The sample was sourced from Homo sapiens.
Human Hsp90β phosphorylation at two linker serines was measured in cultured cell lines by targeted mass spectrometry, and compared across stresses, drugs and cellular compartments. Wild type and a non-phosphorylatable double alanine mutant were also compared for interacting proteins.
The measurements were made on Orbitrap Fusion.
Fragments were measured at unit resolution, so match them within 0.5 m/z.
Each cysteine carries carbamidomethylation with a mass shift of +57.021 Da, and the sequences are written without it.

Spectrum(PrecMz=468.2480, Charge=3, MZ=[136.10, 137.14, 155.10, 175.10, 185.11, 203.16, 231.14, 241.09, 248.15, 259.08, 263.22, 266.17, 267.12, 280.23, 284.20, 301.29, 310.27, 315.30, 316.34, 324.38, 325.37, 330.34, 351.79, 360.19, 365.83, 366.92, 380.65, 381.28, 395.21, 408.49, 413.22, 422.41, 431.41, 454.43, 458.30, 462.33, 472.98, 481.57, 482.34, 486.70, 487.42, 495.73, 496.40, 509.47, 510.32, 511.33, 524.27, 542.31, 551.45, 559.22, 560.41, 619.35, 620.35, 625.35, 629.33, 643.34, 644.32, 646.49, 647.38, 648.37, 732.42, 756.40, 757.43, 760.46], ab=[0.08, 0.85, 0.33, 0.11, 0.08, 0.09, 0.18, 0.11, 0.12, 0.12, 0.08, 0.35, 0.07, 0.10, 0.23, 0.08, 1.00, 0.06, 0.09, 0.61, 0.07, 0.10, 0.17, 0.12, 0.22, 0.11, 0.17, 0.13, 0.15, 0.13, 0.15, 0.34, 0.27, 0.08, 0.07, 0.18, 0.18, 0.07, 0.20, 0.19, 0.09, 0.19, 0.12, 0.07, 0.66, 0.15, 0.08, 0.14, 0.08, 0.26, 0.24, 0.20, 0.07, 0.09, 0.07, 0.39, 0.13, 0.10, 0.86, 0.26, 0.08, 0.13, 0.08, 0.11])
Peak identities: y_1-H2O at 137.14 | y_1 at 155.10 | b_2-NH3 at 263.22 | y_2-H2O at 266.17 | b_2 at 280.23 | y_2 at 284.20 | b_5-H2O²⁺ at 315.30 | b_5²⁺ at 324.38 | b_6²⁺ at 380.65 | b_3 at 381.28 | y_3-H2O at 395.21 | y_3 at 413.22 | b_7-H2O²⁺ at 422.41 | b_7²⁺ at 431.41 | precursor-H2O³⁺ at 462.33 | a_4 at 482.34 | b_8²⁺ at 495.73 | b_4 at 510.32 | b_4 M+1 at 511.33 | y_4-H2O at 524.27 | y_4 at 542.31 | b_9-H2O²⁺ at 551.45 | b_5-H2O at 629.33 | y_5 at 643.34 | y_5 M+1 at 644.32 | b_5 at 647.38 | b_5 M+1 at 648.37 | y_6 at 756.40 | y_6 M+1 at 757.43 | b_6 at 760.46
Assignment: IR[Label:13C(6)15N(4)]TEHLTEEEK[Label:13C(6)15N(2)]
Posterior probability: 99%
Modifications: a heavy SILAC label on R2 and a heavy SILAC label on K11; Chemical formula: C46[13C]12H97N11[15N]6O22; Error: +0.2 ppm; Share of listed intensity explained: 60%; Bonds covered: 9 of 10; Source protein: Ankyrin repeat domain-containing protein 13A (ANKRD13A, Q8IZ07); Observed mass: 1401.722 Da